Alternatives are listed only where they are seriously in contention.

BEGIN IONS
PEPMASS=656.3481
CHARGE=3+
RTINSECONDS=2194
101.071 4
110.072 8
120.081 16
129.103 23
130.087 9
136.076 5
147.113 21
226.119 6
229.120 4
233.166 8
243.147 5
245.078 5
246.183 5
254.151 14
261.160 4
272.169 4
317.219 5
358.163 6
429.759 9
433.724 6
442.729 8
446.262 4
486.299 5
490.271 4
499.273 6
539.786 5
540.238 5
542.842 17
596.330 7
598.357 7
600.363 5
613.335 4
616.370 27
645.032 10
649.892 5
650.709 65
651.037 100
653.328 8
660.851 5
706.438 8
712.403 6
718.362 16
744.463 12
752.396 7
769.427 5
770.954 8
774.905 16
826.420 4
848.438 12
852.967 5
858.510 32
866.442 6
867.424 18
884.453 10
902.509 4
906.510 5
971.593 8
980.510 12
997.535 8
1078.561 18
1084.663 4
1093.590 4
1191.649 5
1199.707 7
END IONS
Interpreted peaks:
  147.11 y1
  906.51 y8
  1078.56 y10
  539.79 y10++
  1191.65 y11
  596.33 y11++
  660.85 y12++
  718.36 y13++
  774.91 y14++
  848.44 y15++
  129.10 y1-H2O
  130.09 y1-NH3
  254.15 b3-H2O
  866.44 b16-H2O++
  358.16 internal LDE
  101.07 imm(Q)
  120.08 imm(F)
Peptide: GTLFLDEIGDMSLKTQAK - highly likely
Modifications: none; Chemical formula: C86H143N21O29S; Matched intensity: 27%; Bond coverage: 8 of 17; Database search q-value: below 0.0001; Species: Nitratidesulfovibrio vulgaris; Observed mass: 1966.022 Da; Order taken from the database: G1-L3, G9-D10, M11-A17
Further peaks fit a co-eluting peptide: QGNKELVDLINKGIEAVK, 3+, precursor 656.71. Ions: y2 246.18, y3 317.22, y4 446.26, y6 616.37, y7 744.46, b7 769.43, y8 858.51, b8 884.45, y9 971.59, b9 997.54, y11 1199.71

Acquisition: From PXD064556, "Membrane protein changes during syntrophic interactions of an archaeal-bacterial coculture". Species listed for the study: Nitratidesulfovibrio vulgaris str. Hildenborough and Methanococcus maripaludis S2. Conditions of this sample: material: whole cells; medium: CCMA medium, anaerobic, 37 °C; time: stationary phase. The peptides result from digestion with trypsin. Recorded with HCD fragmentation (instrument: Orbitrap Exploris 480).